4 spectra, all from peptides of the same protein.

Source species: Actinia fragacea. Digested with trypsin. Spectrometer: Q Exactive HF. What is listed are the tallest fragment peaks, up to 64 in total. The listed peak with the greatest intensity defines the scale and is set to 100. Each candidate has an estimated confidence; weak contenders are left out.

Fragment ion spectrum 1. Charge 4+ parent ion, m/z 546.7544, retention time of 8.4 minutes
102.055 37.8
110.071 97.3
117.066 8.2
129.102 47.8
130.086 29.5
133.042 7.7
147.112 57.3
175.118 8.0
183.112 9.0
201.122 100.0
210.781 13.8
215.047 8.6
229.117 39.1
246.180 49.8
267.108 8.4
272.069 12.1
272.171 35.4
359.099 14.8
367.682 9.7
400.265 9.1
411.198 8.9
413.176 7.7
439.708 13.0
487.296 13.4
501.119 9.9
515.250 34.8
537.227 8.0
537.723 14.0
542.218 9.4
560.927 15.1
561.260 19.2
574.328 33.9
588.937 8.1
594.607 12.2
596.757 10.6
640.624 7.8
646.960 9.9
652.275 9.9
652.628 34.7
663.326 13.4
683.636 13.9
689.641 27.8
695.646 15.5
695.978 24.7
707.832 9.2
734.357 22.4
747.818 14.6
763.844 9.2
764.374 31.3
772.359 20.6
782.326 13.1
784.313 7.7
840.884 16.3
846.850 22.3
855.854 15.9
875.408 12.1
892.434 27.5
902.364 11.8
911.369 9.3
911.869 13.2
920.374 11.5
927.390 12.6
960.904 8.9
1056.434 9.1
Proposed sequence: VESSTHETFHHQTSNSEVK 99%
Assigned peaks: 147.11 = y1 | 246.18 = y2 | 663.33 = y6 | 764.37 = y7 | 892.43 = y8 | 515.25 = y9++ | 707.83 = y12++ | 772.36 = y13++ | 840.88 = y14++ | 560.93 = y14+++ | 594.61 = y15+++ | 652.63 = y17+++ | 695.65 = y18+++ | 229.12 = b2 | 129.10 = y1-H2O | 130.09 = y1-NH3 | 875.41 = y8-NH3 | 763.84 = y13-NH3++ | 960.90 = b17-H2O++ | 201.12 = a2 | 267.11 = HE internal | 413.18 = SSTH internal | 102.06 = imm. E | 110.07 = imm. H | 561.26 = y14+++ iso1 | 695.98 = y18+++ iso1

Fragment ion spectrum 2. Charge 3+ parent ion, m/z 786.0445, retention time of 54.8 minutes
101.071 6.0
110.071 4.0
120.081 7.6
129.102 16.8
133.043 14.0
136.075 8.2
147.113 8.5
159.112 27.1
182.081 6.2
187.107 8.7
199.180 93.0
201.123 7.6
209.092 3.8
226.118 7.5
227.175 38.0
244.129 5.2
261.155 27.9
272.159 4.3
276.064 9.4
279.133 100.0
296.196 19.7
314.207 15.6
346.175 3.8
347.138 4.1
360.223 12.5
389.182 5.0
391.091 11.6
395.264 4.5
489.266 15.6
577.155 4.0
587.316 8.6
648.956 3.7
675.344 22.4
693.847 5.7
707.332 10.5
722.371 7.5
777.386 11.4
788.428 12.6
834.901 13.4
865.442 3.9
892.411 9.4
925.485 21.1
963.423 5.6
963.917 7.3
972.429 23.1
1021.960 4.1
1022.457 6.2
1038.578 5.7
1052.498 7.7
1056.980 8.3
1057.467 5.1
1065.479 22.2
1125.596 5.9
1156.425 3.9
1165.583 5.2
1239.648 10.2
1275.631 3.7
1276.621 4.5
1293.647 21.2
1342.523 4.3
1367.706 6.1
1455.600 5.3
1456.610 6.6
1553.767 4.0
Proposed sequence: IISVC[Carbamidomethyl]DDGEQNSIHLWEVNK 99%
Assigned peaks: 147.11 = y1 | 261.16 = y2 | 360.22 = y3 | 489.27 = y4 | 675.34 = y5 | 788.43 = y6 | 925.49 = y7 | 1038.58 = y8 | 1125.60 = y9 | 1239.65 = y10 | 1367.71 = y11 | 1553.77 = y13 | 777.39 = y13++ | 834.90 = y14++ | 892.41 = y15++ | 972.43 = y16++ | 1021.96 = y17++ | 1065.48 = y18++ | 227.18 = b2 | 314.21 = b3 | 129.10 = y1-H2O | 244.13 = y2-NH3 | 963.42 = y16-H2O++ | 963.92 = y16-NH3++ | 296.20 = b3-H2O | 395.26 = b4-H2O | 199.18 = a2 | 159.11 = SV-CO internal | 187.11 = SV internal | 201.12 = IS internal | 276.06 = C[Carbamidomethyl]D internal | 347.14 = SVC[Carbamidomethyl] internal | 391.09 = C[Carbamidomethyl]DD internal | 101.07 = imm. Q | 110.07 = imm. H | 133.04 = imm. C(cam) | 1022.46 = y17++ iso1

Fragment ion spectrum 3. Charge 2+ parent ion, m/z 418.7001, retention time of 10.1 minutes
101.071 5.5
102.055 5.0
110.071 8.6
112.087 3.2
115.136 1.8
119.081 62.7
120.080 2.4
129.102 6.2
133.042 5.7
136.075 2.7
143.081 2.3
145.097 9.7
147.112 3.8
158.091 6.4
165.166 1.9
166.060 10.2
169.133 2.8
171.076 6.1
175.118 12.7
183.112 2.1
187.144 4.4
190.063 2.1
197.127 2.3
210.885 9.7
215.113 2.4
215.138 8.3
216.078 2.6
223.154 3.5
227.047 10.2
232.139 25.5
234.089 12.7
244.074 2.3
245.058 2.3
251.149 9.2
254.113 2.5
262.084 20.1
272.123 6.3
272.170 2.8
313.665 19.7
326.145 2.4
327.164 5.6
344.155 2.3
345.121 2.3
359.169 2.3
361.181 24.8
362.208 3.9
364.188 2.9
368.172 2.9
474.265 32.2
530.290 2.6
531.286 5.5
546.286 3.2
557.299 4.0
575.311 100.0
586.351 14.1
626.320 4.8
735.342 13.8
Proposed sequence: TC[Carbamidomethyl]TLEGR 99%
Assigned peaks: 175.12 = y1 | 232.14 = y2 | 361.18 = y3 | 474.27 = y4 | 575.31 = y5 | 735.34 = y6 | 368.17 = y6++ | 262.08 = b2 | 158.09 = y1-NH3 | 215.11 = y2-NH3 | 344.16 = y3-NH3 | 557.30 = y5-H2O | 359.17 = y6-H2O++ | 244.07 = b2-H2O | 345.12 = b3-H2O | 234.09 = a2 | 187.14 = TL-CO internal | 197.13 = TL-H2O internal | 215.14 = TL internal | 102.06 = imm. E | 112.09 = imm. R-NH3 | 133.04 = imm. C(cam)

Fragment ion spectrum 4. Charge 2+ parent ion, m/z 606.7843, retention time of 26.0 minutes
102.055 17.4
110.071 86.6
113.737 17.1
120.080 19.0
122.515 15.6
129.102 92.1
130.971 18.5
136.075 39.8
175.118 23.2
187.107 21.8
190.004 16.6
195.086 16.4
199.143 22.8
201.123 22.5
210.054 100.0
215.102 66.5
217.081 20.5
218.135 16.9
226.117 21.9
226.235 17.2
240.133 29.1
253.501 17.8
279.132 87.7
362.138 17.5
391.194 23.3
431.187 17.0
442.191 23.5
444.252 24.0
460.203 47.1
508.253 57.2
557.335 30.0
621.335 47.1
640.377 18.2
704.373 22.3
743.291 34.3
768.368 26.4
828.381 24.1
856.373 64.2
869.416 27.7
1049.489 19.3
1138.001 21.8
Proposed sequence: VDETM[Oxidation]LSM[Oxidation]VR 99%
Assigned peaks: 175.12 = y1 | 508.25 = y4 | 621.34 = y5 | 768.37 = y6 | 869.42 = y7 | 215.10 = b2 | 444.25 = y4-CH4SO | 557.34 = y5-CH4SO | 704.37 = y6-CH4SO | 1049.49 = y9-CH4SO | 187.11 = a2 | 102.06 = imm. E

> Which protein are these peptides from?
Lethal(2) giant larvae protein homolog 1-like isoform X1 (LOC116296285, A0A6P8I5D4, Actinia tenebrosa).

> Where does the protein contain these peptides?
IISVCDDGEQNSIHLWEVNK (93-112), TCTLEGR (124-130), VDETMLSMVR (693-702), VESSTHETFHHQTSNSEVK (1055-1073).

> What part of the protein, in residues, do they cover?
Residue count: 56 covered of 1192 total (5%).